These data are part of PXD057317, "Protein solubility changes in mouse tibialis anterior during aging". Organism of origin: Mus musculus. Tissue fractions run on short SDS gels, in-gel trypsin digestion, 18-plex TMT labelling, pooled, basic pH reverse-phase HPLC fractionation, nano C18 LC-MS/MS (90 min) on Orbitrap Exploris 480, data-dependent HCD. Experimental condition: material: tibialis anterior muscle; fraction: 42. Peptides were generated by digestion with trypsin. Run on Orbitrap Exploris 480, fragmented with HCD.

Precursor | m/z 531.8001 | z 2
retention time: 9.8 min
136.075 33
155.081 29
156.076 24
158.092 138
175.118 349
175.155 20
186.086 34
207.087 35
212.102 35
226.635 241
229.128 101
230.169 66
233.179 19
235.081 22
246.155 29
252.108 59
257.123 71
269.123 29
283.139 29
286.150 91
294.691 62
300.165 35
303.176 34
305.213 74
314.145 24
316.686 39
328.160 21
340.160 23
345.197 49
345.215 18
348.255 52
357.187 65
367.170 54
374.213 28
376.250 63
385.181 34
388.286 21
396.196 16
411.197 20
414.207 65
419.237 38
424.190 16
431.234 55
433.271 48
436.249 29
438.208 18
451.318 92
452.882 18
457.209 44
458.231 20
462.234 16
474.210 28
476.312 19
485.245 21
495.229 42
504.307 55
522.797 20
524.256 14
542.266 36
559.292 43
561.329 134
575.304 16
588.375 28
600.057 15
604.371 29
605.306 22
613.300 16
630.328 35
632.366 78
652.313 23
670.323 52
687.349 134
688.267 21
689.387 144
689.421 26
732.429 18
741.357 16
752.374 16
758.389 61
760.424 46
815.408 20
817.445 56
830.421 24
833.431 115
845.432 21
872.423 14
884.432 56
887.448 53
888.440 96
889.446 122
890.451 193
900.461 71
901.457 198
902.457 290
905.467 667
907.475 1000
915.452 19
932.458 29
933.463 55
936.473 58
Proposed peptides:
- (+304.21)-AGAGAGAGAR [0.99]
Modified residues: a TMTpro tag on the N-terminus
Elemental formula: C37[13C]7H76N14[15N]2O14
Mass error: -4.3 ppm
Share of listed intensity explained: 32%
Bond coverage: 9 of 9
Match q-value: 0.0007
Neutral mass: 1061.586 Da
Explained peaks: 158.09: y1-NH3; 175.12: y1; 186.09: int(GAG); 229.13: y2-NH3; 246.16: y2; 257.12: int(GAGA); 286.15: y3-NH3; 303.18: y3; 305.21: tag ion; 348.26: a1; 357.19: y4-NH3; 374.21: y4; 376.25: b1; 414.21: y5-NH3; 431.23: y5; 433.27: b2; 476.31: a3; 485.25: y6-NH3; 504.31: b3; 522.80: p-H2O++; 542.27: y7-NH3; 559.29: y7; 561.33: b4; 604.37: a5; 613.30: y8-NH3; 630.33: y8; 632.37: b5; 670.32: y9-NH3; 687.35: y9; 689.39: b6; 732.43: a7; 760.42: b7; 817.45: b8